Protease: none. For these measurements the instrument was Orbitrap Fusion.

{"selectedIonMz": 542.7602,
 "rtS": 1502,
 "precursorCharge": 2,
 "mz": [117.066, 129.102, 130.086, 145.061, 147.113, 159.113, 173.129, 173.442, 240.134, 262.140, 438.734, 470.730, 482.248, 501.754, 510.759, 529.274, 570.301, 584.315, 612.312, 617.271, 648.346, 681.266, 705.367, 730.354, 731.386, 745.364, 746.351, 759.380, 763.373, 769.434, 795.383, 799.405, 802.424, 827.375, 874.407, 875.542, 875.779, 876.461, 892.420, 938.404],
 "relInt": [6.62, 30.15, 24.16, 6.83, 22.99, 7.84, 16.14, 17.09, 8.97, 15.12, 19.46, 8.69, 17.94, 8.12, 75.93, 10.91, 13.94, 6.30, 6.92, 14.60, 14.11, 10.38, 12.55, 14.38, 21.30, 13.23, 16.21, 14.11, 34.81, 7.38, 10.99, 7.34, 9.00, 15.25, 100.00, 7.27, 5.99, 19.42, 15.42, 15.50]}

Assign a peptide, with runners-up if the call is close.
- GSIDRM[Oxidation]FDK (prob. 0.99)

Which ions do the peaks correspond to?
117.066 → a(2)
129.102 → y(1)-H2O
130.086 → y(1)-NH3
145.061 → b(2)
147.113 → y(1)
240.134 → b(3)-H2O
262.140 → y(2)
438.734 → y(7)-CH4SO++
470.730 → y(7)++
510.759 → prec-CH4SO++
529.274 → b(5)
612.312 → b(6)-CH4SO
648.346 → y(5)-CH4SO
759.380 → b(7)-CH4SO
763.373 → y(6)-CH4SO
827.375 → y(6)
874.407 → b(8)-CH4SO
876.461 → y(7)-CH4SO
938.404 → b(8)

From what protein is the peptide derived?
AP-3 complex subunit delta-1 (AP3D1, O14617), residues 8 to 16.

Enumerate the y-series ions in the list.
y1, y2, y6 and y7.

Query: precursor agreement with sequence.
+3.6 ppm, based on a calculated m/z of 542.7582.

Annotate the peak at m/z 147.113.
The ion observed at m/z 147.113 is y(1). It represents the last residue (K), charge 1+.